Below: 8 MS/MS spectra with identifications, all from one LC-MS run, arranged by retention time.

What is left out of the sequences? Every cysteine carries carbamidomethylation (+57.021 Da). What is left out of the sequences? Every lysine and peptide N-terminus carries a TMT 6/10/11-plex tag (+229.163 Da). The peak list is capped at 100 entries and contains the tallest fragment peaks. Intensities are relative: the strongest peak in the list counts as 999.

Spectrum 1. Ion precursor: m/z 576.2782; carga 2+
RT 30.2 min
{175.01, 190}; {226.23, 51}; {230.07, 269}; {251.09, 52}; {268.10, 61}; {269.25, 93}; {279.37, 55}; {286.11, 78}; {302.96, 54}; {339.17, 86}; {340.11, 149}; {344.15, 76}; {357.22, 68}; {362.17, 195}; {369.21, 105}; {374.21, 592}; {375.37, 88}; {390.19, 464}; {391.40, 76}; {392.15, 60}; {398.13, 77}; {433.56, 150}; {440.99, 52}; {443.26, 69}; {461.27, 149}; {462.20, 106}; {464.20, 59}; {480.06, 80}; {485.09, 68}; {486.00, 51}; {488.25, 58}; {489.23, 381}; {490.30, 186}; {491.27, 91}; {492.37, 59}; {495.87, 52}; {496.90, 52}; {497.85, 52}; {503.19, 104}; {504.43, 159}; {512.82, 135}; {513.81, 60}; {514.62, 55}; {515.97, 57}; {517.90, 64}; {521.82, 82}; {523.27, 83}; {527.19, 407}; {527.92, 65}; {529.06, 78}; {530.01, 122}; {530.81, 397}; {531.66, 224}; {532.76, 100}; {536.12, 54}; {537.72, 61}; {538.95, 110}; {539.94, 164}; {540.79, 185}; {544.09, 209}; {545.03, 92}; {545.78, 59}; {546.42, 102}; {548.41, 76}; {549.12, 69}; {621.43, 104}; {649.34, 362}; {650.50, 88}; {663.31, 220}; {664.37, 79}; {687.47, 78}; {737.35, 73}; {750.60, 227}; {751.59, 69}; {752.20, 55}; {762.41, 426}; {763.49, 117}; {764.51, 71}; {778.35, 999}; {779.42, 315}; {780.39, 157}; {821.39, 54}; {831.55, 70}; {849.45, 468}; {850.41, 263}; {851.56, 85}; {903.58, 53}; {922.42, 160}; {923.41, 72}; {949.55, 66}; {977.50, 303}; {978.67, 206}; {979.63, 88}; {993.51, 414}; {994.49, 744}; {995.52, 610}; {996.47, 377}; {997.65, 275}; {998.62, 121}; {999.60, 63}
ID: CVCEAQR, secure, 99%
Source protein: B box-type domain-containing protein (PECAL_1P15180, A0A8J2WQT3) | Measured neutral mass: 1150.542 Da
What each peak is: 175.01 y1+; 286.11 y2-NH3+; 357.22 y3-NH3+; 362.17 a1+; 374.21 y3+; 375.37 y3+ isotope; 390.19 b1+; 461.27 a2+; 489.23 b2+; 503.19 y4+; 649.34 b3+; 650.50 b3+ isotope; 663.31 y5+; 664.37 y5+ isotope; 762.41 y6+; 763.49 y6+ isotope; 778.35 b4+; 779.42 b4+ isotope; 821.39 a5+; 849.45 b5+; 850.41 b5+ isotope; 977.50 b6+; 978.67 b6+ isotope

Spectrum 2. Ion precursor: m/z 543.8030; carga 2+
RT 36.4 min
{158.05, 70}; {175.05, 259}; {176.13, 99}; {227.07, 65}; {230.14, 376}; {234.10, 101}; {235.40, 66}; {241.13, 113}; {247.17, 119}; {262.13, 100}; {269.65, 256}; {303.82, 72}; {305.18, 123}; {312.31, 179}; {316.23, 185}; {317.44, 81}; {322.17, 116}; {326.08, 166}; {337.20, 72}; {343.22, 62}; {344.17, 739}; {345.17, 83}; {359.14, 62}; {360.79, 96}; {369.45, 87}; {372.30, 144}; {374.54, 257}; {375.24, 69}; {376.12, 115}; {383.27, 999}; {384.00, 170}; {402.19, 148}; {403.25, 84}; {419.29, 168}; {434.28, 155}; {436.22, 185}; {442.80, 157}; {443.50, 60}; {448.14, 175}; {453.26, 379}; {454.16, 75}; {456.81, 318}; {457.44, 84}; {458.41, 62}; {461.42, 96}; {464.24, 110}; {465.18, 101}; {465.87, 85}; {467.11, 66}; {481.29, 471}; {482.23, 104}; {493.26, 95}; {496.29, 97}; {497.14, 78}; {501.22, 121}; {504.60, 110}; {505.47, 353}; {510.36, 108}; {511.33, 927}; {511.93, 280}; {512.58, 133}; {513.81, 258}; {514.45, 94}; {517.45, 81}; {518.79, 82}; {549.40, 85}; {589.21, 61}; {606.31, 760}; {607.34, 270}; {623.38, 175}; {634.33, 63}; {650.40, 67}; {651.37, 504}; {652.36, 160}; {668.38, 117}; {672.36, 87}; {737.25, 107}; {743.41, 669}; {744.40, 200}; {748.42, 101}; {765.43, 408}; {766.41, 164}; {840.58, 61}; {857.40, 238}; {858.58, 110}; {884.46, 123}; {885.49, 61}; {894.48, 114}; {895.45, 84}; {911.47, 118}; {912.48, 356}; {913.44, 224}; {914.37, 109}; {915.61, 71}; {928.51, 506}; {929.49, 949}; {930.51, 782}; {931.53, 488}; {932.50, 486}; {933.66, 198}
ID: NHGINFR, secure, 99%
Measured neutral mass: 1085.591 Da
What each peak is: 158.05 y1-NH3+; 175.05 y1+; 303.82 y5++; 305.18 y2-NH3+; 316.23 a1+; 322.17 y2+; 344.17 b1+; 372.30 y6++; 383.27 b5++; 436.22 y3+; 453.26 a2+; 456.81 b6++; 464.24 b2-NH3+; 481.29 b2+; 482.23 b2+ isotope; 510.36 a3+; 549.40 y4+; 589.21 y5-NH3+; 606.31 y5+; 607.34 y5+ isotope; 634.33 b4-NH3+; 651.37 b4+; 652.36 b4+ isotope; 743.41 y6+; 744.40 y6+ isotope; 748.42 b5-NH3+; 765.43 b5+; 766.41 b5+ isotope; 894.48 b6-H2O+; 912.48 b6+; 913.44 b6+ isotope

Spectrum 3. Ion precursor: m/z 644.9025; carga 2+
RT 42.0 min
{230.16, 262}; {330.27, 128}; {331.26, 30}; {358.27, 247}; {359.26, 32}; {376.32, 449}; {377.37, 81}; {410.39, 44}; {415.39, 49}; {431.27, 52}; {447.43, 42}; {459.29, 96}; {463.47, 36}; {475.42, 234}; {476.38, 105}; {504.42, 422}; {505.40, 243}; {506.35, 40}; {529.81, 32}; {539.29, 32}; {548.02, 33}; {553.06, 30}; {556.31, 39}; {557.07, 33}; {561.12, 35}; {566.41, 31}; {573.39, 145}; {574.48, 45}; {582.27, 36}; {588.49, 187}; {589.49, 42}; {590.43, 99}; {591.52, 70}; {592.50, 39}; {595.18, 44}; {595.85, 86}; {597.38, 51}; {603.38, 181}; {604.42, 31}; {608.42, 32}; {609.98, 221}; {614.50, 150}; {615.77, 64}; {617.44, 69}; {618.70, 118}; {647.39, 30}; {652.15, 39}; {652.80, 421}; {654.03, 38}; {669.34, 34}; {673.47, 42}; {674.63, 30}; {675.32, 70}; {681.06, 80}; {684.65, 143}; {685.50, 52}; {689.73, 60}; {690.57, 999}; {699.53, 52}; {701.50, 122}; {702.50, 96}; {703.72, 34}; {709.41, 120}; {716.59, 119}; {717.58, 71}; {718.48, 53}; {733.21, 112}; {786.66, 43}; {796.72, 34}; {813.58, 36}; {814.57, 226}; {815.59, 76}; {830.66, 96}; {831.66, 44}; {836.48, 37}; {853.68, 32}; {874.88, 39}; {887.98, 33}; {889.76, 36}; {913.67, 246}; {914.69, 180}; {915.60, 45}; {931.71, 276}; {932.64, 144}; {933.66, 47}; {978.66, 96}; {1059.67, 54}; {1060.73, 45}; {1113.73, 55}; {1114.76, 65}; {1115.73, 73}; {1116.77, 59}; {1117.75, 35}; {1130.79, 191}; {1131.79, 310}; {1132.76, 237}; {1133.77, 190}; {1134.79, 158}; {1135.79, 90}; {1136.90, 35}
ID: QTNQLVK, secure, 99%
Source protein: REM2- and Rab-like small GTPase 1 (PCAL00307_LOCUS13755, A0A7S3ZYN0) | Measured neutral mass: 1287.790 Da
What each peak is: 330.27 a1+; 358.27 b1+; 376.32 y1+; 377.37 y1+ isotope; 431.27 a2+; 459.29 b2+; 475.42 y2+; 556.31 b3-NH3+; 573.39 b3+; 574.48 b3+ isotope; 588.49 y3+; 589.49 y3+ isotope; 673.47 a4+; 699.53 y4-NH3+; 701.50 b4+; 716.59 y4+; 717.58 y4+ isotope; 813.58 y5-NH3+; 814.57 b5+; 815.59 b5+ isotope; 830.66 y5+; 831.66 y5+ isotope; 913.67 b6+ or y6-H2O+; 931.71 y6+; 932.64 y6+ isotope

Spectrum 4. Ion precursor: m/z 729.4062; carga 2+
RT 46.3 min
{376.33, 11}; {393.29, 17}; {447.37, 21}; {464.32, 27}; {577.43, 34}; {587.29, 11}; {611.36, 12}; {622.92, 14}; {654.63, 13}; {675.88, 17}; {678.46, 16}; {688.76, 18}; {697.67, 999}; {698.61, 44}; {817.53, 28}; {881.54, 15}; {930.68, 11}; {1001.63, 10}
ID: YAITGM[+15.9949]EAK, probable, 90%
Source protein: 40S ribosomal protein S4 (PECAL_3P09640, A0A8J2SF97) | Measured neutral mass: 1456.798 Da
What each peak is: 376.33 y1+; 393.29 b1+; 447.37 y2+; 464.32 b2+; 577.43 b3+; 678.46 b4+

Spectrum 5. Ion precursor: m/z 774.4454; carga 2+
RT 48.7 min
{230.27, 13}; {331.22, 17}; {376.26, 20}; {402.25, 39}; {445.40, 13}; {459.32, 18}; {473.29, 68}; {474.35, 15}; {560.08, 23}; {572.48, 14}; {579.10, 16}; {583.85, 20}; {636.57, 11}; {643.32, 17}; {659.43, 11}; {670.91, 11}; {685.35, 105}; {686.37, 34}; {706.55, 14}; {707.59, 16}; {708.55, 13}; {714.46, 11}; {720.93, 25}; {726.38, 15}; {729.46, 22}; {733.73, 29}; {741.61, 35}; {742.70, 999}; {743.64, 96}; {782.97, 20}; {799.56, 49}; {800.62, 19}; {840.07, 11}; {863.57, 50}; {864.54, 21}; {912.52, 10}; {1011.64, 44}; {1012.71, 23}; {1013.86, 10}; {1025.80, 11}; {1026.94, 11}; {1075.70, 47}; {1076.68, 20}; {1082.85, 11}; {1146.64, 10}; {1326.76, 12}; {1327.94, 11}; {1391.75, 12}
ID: TAAPDGVALM[+15.9949]K, secure, 99%
Source protein: Uncharacterized protein (PECAL_5P14700, A0A8J2SZV4) | Measured neutral mass: 1546.876 Da
What each peak is: 376.26 y1+; 402.25 b2+; 473.29 b3+; 474.35 b3+ isotope; 685.35 b5+; 686.37 b5+ isotope; 863.57 y6+; 864.54 y6+ isotope; 912.52 b8+; 1075.70 y8+; 1076.68 y8+ isotope

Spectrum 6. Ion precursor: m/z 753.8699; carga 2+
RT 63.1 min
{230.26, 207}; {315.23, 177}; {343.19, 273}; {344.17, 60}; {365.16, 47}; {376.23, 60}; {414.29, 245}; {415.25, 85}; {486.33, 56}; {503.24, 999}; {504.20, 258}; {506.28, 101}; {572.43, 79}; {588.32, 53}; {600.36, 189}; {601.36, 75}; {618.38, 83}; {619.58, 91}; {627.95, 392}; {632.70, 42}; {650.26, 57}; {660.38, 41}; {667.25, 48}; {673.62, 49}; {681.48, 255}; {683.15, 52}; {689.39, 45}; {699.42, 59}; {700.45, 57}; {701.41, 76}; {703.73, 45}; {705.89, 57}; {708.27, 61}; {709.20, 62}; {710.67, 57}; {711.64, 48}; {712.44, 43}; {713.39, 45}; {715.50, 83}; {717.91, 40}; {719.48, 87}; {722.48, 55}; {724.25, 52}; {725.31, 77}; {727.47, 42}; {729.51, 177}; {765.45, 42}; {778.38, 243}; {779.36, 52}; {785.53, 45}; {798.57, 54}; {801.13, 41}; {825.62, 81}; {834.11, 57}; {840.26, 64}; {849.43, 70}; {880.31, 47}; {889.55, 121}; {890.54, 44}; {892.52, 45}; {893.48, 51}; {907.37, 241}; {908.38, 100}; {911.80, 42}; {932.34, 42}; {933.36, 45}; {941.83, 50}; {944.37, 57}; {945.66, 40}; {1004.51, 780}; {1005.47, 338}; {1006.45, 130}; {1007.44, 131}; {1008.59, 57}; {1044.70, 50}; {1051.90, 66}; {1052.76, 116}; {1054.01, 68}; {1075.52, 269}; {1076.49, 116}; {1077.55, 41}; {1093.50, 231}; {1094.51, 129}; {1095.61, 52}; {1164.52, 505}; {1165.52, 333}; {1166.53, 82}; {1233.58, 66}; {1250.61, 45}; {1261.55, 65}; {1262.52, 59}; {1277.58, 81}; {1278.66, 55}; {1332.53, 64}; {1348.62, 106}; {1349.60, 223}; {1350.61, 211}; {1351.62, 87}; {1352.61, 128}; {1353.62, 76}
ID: IAWECDAWAR, secure, 99%
Source protein: Uncharacterized protein (PECAL_4P06870, A0A8J2SIP7) | Measured neutral mass: 1505.725 Da
What each peak is: 315.23 a1+; 343.19 b1+; 414.29 b2+; 486.33 y4-NH3+; 503.24 y4+; 504.20 y4+ isotope; 572.43 a3+; 600.36 b3+; 618.38 y5+; 701.41 a4+; 729.51 b4+; 778.38 y6+; 779.36 y6+ isotope; 889.55 b5+; 890.54 b5+ isotope; 907.37 y7+; 908.38 y7+ isotope; 1004.51 b6+; 1005.47 b6+ isotope; 1075.52 b7+; 1093.50 y8+; 1094.51 y8+ isotope; 1164.52 y9+; 1165.52 y9+ isotope; 1233.58 a8+; 1261.55 b8+; 1262.52 b8+ isotope

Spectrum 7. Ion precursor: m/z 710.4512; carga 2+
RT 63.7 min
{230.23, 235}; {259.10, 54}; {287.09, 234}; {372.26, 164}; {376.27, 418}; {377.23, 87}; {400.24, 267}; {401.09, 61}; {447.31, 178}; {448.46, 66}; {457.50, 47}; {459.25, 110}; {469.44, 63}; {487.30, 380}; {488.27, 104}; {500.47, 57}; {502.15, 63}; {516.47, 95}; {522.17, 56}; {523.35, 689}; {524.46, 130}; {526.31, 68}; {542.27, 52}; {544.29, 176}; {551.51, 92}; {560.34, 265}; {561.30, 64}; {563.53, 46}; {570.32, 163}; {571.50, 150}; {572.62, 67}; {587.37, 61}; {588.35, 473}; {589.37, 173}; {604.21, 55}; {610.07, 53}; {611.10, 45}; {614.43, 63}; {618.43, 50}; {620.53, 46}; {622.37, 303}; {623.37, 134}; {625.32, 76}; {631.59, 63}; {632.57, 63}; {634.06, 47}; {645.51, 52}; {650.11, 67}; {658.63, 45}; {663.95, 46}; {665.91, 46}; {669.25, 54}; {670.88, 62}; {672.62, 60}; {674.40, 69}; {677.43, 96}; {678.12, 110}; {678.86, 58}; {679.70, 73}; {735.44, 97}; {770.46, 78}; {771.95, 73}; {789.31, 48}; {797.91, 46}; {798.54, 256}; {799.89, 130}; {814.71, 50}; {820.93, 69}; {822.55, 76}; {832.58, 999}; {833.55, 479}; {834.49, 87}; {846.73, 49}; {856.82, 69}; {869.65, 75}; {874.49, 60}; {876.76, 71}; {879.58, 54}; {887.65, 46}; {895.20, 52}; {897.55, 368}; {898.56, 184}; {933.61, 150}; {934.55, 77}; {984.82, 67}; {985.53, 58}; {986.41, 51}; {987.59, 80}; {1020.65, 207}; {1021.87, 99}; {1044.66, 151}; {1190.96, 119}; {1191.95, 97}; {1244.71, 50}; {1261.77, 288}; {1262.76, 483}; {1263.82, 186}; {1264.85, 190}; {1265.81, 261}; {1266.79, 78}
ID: GLSTPLVFK, secure, 99%
Source protein: 4-(cytidine 5'-diphospho)-2-C-methyl-D-erythritol kinase (PCAL00307_LOCUS20026, A0A7S4A5T9) | Measured neutral mass: 1418.888 Da
What each peak is: 259.10 a1+; 287.09 b1+; 372.26 a2+; 376.27 y1+; 377.23 y1+ isotope; 400.24 b2+; 401.09 b2+ isotope; 459.25 a3+; 487.30 b3+; 488.27 b3+ isotope; 523.35 y2+; 524.46 y2+ isotope; 560.34 a4+; 570.32 b4-H2O+; 588.35 b4+; 589.37 b4+ isotope; 622.37 y3+; 623.37 y3+ isotope; 735.44 y4+; 770.46 a6+; 798.54 b6+; 832.58 y5+; 833.55 y5+ isotope; 879.58 b7-H2O+; 897.55 b7+; 898.56 b7+ isotope; 933.61 y6+; 934.55 y6+ isotope; 1020.65 y7+; 1044.66 b8+

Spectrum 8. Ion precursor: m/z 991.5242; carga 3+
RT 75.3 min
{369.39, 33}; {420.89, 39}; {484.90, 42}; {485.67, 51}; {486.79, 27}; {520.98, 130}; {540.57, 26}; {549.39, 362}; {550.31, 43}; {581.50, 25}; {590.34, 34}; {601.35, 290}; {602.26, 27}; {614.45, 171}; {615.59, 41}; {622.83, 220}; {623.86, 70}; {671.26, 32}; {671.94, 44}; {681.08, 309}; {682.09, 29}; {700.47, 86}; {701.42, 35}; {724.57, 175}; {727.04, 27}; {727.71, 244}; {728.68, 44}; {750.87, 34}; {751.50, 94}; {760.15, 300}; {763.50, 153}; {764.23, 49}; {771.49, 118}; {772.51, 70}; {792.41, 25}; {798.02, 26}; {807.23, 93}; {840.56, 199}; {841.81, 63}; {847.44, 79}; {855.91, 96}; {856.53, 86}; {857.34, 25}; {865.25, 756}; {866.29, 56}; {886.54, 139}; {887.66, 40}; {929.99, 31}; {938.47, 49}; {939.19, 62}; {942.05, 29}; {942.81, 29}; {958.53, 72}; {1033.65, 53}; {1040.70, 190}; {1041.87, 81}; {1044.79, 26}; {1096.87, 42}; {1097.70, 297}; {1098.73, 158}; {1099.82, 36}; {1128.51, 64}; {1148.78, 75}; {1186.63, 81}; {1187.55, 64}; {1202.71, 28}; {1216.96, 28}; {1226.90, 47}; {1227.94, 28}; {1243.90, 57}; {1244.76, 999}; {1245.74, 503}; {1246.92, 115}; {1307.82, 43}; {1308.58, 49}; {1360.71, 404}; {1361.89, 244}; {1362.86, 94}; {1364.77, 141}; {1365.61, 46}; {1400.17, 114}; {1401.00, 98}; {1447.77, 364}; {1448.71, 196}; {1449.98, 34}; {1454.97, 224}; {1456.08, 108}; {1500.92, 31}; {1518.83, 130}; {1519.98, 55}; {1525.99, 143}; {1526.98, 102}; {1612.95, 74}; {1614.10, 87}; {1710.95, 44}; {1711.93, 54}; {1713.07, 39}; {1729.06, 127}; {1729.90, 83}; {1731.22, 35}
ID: LGVDIIEAGFPIASPDDFDAVNQIAR, secure, 99%
Measured neutral mass: 2971.551 Da
What each peak is: 520.98 b8++; 549.39 b9++; 601.35 y5+; 602.26 y5+ isotope; 614.45 b4+; 615.59 b4+ isotope; 681.08 y12++; 700.47 y6+; 701.42 y6+ isotope; 724.57 y13++; 760.15 y14++; 763.50 b13++; 771.49 y7+; 772.51 y7+ isotope; 798.02 b14-H2O++; 807.23 b14++; 840.56 b6+; 855.91 b15++ or y16-H2O++; 865.25 y16++; 886.54 y8+; 887.66 y8+ isotope; 938.47 y17++; 1033.65 y9+; 1040.70 b8+; 1041.87 b8+ isotope; 1097.70 b9+; 1098.73 b9+ isotope; 1148.78 y10+; 1186.63 b21++; 1243.90 b22++; 1244.76 b10+; 1245.74 b10+ isotope; 1307.82 b23++; 1360.71 y12+; 1361.89 y12+ isotope; 1400.17 b25++; 1447.77 y13+; 1448.71 y13+ isotope; 1454.97 b12+; 1456.08 b12+ isotope; 1518.83 y14+; 1519.98 y14+ isotope; 1525.99 b13+; 1526.98 b13+ isotope; 1612.95 b14+; 1614.10 b14+ isotope; 1710.95 y16-H2O+; 1711.93 y16-NH3+; 1713.07 y16-NH3+ isotope; 1729.06 y16+; 1729.90 y16+ isotope

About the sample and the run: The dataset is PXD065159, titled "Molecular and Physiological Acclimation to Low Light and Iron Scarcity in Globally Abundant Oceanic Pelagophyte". Sample source (organism): Pelagomonas calceolata. The study examines how the marine pelagophyte Pelagomonas calceolata acclimates to combined iron and light limitation. Cultures grown at high or low light and iron replete, deplete, or iron-resupplied were sampled at day and night for TMT-labelled proteomics, pooled into five TMT 10-plex sets with internal reference channels and fractionated by high-pH chromatography. The sample: strain: CCMP1756; material: cells; medium: Aquil synthetic seawater; mixed conditions: iron replete, deplete and resupply at high and low light, day and night, plus pooled reference; fraction: 10. Peptides were generated by digestion with trypsin. Instrument used: LTQ Orbitrap Velos. Fragmentation used: CID. Low-resolution MS/MS; allow 0.5 m/z on fragment masses.